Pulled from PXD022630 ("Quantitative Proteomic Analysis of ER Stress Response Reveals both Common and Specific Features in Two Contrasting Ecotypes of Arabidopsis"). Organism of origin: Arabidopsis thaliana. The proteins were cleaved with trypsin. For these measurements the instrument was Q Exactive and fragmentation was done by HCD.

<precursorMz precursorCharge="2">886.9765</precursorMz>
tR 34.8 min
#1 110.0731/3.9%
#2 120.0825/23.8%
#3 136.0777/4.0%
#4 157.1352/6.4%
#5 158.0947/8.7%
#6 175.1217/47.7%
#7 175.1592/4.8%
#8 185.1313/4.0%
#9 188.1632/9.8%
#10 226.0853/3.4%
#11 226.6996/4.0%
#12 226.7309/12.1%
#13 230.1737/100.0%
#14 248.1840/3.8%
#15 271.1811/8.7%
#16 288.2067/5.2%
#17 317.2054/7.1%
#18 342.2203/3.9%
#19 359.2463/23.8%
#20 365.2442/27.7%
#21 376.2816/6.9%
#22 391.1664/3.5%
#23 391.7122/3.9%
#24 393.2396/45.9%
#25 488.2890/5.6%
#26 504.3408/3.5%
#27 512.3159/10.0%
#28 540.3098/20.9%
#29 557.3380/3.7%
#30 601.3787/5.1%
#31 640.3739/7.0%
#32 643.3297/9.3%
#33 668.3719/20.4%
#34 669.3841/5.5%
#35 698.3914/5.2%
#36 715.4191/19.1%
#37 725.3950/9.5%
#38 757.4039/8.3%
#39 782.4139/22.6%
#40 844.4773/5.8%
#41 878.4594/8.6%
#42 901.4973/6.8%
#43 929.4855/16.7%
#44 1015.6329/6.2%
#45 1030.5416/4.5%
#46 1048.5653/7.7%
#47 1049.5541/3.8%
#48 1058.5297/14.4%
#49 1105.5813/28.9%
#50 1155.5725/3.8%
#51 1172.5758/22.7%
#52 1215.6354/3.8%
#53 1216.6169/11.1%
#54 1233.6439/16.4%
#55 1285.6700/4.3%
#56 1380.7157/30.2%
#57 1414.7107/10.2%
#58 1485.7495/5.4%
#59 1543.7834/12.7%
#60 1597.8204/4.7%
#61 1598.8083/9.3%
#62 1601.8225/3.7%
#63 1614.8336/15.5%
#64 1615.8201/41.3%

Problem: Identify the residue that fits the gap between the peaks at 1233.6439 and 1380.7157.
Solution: They sit 147.0718 apart, and that matches phenylalanine (F) (residue mass 147.0684).

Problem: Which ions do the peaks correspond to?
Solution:
120.0825  imm. F
136.0777  imm. Y
157.1352  int(AI-CO)
158.0947  y1-NH3
175.1217  y1
185.1313  int(AI)
230.1737  intact tag
271.1811  y2-NH3
288.2067  y2
342.2203  y3-NH3
359.2463  y3
365.2442  a1
391.1664  int(FEN)
393.2396  b1
488.2890  y4
512.3159  a2
540.3098  b2
601.3787  y5
640.3739  a3
668.3719  b3
669.3841  b3 iso1
698.3914  y6-NH3
715.4191  y6
725.3950  b4
782.4139  b5
844.4773  y7
878.4594  prec-NH3++
901.4973  a6
929.4855  b6
1030.5416  y9-H2O
1048.5653  y9
1049.5541  y9 iso1
1058.5297  b7
1105.5813  y10
1172.5758  b8
1215.6354  y11-H2O
1216.6169  y11-NH3
1233.6439  y11
1285.6700  b9
1380.7157  y12
1414.7107  b10
1485.7495  b11
1598.8083  b12

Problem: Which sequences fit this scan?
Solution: [+229.1629]-YFQGGFENLEAIR
Estimated probability: 0.99

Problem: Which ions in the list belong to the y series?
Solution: y1, y2, y3, y4, y5, y6, y7, y9, y10, y11 and y12.